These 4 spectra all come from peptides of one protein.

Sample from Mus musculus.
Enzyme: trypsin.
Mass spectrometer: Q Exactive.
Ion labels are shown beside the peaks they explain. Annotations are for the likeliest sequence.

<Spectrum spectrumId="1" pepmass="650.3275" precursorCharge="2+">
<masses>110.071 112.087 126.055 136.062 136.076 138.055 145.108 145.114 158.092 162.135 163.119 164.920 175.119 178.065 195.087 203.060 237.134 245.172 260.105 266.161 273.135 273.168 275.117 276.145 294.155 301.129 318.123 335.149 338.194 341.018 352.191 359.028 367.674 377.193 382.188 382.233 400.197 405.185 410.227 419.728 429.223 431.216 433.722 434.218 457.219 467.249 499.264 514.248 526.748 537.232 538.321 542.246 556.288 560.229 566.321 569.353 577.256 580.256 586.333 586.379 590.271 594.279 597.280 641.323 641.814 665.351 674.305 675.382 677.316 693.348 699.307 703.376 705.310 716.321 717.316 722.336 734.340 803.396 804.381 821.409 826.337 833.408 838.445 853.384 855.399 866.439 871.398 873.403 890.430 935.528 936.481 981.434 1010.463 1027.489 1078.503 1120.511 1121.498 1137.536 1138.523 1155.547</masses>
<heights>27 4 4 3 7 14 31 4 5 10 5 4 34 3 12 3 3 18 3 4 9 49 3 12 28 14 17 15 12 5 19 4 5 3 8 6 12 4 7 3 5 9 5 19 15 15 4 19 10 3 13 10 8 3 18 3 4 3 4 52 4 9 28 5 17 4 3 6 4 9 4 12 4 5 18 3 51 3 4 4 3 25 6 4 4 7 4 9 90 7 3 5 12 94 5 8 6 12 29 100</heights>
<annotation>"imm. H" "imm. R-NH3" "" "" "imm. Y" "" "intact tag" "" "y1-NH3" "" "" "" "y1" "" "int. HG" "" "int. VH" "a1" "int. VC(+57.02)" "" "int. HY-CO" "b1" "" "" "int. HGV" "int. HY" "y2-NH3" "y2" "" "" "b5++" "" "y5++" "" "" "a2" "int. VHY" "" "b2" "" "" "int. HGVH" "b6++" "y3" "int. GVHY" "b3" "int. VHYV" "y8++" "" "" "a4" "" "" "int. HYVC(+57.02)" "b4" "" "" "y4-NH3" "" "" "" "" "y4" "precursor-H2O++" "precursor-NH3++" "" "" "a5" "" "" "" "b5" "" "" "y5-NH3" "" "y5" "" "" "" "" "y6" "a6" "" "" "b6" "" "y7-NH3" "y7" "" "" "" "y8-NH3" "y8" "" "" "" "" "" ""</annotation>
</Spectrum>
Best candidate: (+144.10)-QHGVHYVC(+57.02)R
Estimated probability: 0.99
Competing matches: none close

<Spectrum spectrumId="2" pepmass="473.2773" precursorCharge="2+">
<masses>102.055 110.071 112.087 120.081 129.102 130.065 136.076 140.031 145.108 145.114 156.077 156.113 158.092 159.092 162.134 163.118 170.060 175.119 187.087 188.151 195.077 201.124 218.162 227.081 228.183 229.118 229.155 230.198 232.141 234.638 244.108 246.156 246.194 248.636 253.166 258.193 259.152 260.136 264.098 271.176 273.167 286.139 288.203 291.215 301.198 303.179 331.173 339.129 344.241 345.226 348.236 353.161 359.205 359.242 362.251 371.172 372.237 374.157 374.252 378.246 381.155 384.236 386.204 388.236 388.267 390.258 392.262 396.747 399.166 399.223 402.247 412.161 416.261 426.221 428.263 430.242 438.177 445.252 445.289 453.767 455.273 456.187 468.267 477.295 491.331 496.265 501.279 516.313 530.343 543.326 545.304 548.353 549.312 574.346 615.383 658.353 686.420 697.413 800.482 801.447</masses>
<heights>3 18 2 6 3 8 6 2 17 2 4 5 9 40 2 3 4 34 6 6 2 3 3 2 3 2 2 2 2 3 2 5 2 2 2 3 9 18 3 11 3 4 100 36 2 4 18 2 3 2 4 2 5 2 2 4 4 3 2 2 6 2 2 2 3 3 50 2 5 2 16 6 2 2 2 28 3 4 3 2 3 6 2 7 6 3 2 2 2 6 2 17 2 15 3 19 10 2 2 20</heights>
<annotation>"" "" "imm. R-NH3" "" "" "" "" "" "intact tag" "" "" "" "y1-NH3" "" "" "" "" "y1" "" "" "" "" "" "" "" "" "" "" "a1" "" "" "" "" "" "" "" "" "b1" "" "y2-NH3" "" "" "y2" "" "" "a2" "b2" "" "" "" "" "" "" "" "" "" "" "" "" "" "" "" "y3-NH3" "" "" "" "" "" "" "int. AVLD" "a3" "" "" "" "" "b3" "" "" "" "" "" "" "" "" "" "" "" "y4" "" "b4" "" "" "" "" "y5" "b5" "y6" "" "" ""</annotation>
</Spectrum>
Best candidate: (+144.10)-DAVLDLR
Estimated probability: 0.95
Competing matches: none close

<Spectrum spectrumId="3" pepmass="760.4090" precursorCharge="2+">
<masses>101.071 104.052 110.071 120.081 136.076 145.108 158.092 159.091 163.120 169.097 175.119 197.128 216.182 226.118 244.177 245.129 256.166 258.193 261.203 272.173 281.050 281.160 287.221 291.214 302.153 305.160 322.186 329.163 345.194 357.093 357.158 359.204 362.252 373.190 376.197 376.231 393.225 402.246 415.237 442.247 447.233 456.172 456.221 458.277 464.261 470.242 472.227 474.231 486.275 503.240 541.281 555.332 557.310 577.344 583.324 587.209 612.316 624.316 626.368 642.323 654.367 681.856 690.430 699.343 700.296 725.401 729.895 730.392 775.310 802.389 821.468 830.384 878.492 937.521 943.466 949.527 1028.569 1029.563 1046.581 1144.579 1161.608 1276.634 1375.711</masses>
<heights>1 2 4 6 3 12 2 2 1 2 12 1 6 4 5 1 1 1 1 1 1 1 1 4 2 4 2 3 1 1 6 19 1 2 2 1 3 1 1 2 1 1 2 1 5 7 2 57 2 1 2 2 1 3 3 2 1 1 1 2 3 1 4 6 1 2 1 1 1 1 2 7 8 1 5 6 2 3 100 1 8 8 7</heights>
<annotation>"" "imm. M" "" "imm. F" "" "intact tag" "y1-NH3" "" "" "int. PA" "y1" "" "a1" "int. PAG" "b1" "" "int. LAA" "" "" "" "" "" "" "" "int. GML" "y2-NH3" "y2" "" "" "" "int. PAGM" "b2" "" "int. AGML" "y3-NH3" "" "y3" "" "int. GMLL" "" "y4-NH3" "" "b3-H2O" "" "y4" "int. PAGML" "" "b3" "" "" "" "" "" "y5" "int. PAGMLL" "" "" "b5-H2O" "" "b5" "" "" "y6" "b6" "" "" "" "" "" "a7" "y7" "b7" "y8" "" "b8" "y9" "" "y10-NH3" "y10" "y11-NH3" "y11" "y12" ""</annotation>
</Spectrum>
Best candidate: (+144.10)-VDDPAGMLLAAFR
Estimated probability: 0.99
Competing matches: none close

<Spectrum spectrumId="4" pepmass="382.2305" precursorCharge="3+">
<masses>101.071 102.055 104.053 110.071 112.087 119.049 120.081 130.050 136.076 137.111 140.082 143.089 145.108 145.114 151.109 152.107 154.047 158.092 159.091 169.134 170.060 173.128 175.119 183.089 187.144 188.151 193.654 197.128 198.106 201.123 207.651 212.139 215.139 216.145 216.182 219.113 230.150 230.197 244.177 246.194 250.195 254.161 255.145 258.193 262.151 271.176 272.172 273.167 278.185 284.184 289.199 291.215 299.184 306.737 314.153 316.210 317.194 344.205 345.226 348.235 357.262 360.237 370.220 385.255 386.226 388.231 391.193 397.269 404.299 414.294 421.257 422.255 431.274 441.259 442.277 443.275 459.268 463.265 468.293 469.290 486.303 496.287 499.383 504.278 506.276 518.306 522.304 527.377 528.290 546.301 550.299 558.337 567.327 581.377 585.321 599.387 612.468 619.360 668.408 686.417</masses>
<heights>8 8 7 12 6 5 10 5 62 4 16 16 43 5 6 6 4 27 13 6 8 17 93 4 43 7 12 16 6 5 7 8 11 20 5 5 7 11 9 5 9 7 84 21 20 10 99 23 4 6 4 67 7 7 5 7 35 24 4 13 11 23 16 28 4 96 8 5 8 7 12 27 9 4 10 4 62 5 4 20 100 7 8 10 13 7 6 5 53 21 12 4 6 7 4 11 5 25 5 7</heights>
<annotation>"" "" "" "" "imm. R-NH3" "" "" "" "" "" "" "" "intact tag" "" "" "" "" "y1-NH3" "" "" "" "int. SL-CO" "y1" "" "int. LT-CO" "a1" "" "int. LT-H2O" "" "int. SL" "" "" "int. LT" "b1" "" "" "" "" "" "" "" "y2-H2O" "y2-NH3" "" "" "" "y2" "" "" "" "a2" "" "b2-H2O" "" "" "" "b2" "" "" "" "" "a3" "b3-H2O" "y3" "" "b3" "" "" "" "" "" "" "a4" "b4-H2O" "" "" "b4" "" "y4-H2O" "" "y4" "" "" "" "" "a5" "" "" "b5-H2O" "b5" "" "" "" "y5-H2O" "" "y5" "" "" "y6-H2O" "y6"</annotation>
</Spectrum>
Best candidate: (+144.10)-ATAASLTIPR
Estimated probability: 0.99
Competing matches: none close

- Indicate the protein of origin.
  Tapasin (Tapbp, Q9R233).

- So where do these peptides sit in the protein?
  VDDPAGMLLAAFR (71-83), DAVLDLR (178-184), QHGVHYVCR (378-386), ATAASLTIPR (450-459).

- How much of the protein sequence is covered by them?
  39 of 465 residues; coverage 8%.